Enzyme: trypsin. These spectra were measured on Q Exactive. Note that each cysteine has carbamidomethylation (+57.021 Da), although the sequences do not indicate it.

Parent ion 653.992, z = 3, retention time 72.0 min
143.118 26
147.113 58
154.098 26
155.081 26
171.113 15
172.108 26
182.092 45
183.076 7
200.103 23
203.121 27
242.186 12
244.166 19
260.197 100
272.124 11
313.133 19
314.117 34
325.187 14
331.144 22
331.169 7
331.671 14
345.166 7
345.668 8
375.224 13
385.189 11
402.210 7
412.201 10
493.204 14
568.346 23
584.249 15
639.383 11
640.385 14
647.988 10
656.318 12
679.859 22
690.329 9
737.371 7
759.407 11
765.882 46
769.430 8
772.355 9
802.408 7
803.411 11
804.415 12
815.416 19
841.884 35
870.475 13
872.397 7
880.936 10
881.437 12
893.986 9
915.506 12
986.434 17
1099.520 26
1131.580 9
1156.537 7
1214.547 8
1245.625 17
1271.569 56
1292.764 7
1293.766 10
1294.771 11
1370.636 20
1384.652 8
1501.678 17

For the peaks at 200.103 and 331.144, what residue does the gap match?
The distance between the peaks is 131.041, which fits the residue mass of methionine (M), 131.040.

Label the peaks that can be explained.
147.113 [y1], 260.197 [y2], 375.224 [y3], 759.407 [y7], 915.506 [y8], 1131.580 [y10], 1245.625 [y11], 679.859 [y12^2+], 737.371 [y13^2+], 765.882 [y14^2+], 815.416 [y15^2+], 880.936 [y16^2+], 200.103 [b2], 331.144 [b3], 242.186 [y2-H2O], 182.092 [b2-H2O], 183.076 [b2-NH3], 313.133 [b3-H2O], 314.117 [b3-NH3], 412.201 [b4-H2O], 584.249 [b6-H2O], 841.884 [b16-H2O^2+], 172.108 [a2], 647.988 [precursor-H2O^3+], 155.081 [internal-PG], 272.124 [internal-VGD], 385.189 [internal-PGMV], 881.437 [y16^2+ isotope]

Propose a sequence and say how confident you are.
* QAMVGDINTDRPGMVDLK [99%]

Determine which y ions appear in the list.
y1, y2, y3, y7, y8, y10, y11, y12, y13, y14, y15 and y16.

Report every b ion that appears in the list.
b2 and b3.

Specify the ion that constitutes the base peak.
The ion at m/z 260.197 is y2, corresponding to the last 2 residues (LK), charge 1+.